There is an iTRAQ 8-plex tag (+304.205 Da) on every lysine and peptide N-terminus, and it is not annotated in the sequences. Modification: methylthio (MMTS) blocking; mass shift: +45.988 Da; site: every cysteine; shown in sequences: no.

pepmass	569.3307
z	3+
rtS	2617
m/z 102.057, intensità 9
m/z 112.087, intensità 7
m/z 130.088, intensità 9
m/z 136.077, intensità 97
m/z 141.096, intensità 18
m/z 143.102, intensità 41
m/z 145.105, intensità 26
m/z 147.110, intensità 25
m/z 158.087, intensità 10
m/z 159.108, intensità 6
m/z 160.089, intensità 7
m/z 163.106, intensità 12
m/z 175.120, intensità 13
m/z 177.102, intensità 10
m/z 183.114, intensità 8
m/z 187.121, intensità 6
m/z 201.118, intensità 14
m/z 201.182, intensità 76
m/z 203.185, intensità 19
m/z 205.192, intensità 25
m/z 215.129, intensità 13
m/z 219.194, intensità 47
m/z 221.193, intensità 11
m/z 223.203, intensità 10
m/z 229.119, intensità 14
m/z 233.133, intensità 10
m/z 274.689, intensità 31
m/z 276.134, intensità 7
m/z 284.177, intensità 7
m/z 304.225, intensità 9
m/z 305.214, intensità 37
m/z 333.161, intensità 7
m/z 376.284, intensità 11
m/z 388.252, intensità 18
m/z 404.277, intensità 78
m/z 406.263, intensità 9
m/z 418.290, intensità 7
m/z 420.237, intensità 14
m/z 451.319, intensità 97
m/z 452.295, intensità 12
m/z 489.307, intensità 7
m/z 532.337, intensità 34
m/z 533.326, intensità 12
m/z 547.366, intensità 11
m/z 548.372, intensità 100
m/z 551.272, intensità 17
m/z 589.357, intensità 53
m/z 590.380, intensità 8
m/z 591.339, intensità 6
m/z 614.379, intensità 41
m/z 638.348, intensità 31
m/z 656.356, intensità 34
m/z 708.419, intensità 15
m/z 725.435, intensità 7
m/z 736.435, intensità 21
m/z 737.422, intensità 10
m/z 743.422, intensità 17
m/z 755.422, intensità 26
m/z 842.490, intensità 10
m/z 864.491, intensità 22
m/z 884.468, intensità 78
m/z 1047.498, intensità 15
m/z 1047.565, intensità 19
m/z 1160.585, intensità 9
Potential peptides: {"VQGFQVEYK": "almost certain"}
Mods: only the fixed ones | Elemental formula: C65[13C]14H124N18[15N]2O21 | Theoretical neutral mass: 1704.9660 Da | Share of listed intensity explained: 35% | Bond coverage: 8 of 8 | From protein: Double-stranded RNA-binding protein Staufen homolog 1 (STAU1, O95793) | Organism: Homo sapiens | Neutral mass: 1704.970 Da | Residues the ladder does not order: none
Peak annotations: [(451.319, "y1"), (614.379, "y2"), (743.422, "y3"), (842.490, "y4"), (404.277, "b1"), (532.337, "b2"), (589.357, "b3"), (736.435, "b4"), (864.491, "b5"), (376.284, "a1"), (136.077, "imm Y"), (305.214, "intact tag")]

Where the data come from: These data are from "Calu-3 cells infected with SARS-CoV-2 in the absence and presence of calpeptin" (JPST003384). The sample originates from Homo sapiens. The study examines how the proteome of the human lung adenocarcinoma cell line Calu-3 changes on SARS-CoV-2 infection. Infection was done with and without calpeptin, a cysteine protease inhibitor that acts on the viral protease Mpro and on host cathepsin L and calpain. Each sample was fractionated, apparently by cation exchange, and the fractions were analysed by LC-MS/MS. Sample conditions: strain: Calu-3; material: cells. Peptides were generated by digestion with trypsin. Note that the instrument was TripleTOF 5600.